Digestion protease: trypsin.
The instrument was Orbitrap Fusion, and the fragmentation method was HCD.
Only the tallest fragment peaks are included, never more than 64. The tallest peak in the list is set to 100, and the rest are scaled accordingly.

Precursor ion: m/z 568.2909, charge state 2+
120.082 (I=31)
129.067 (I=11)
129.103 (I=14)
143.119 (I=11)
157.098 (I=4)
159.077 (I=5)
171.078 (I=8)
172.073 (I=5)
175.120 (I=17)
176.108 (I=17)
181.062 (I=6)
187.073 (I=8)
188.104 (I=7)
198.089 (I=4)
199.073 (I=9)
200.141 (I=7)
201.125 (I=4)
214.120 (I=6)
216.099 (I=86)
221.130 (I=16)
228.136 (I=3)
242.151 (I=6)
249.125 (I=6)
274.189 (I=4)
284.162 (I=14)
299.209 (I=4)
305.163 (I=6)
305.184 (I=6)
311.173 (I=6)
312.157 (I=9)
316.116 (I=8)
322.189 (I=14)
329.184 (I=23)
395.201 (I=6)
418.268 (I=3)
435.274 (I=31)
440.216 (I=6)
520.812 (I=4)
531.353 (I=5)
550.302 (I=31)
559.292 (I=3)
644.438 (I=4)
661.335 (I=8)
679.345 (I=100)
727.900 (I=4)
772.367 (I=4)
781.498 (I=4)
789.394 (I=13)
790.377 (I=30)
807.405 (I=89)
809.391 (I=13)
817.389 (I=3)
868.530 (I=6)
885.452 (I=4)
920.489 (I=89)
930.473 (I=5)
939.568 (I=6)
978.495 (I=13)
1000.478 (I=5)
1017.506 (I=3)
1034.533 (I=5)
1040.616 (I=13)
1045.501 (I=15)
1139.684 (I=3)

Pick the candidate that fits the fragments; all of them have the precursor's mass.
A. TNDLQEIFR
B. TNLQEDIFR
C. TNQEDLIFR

B

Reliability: firm, 99%
Ion assignments: imm. F at 120.082, y1 at 175.120, a2 at 188.104, b2-H2O at 198.089, b2-NH3 at 199.073, NL-CO internal at 200.141, b2 at 216.099, NL internal at 228.136, LQ internal at 242.151, y2-NH3 at 305.163, b3-H2O at 311.173, b3-NH3 at 312.157, y2 at 322.189, b3 at 329.184, y6-H2O²⁺ at 395.201, y3 at 435.274, b4-NH3 at 440.216, y4 at 550.302, parent-H2O²⁺ at 559.292, y5-H2O at 661.335, y5 at 679.345, y6-H2O at 789.394, y6-NH3 at 790.377, y6 at 807.405, y7 at 920.489, y8-NH3 at 1017.506, y8 at 1034.533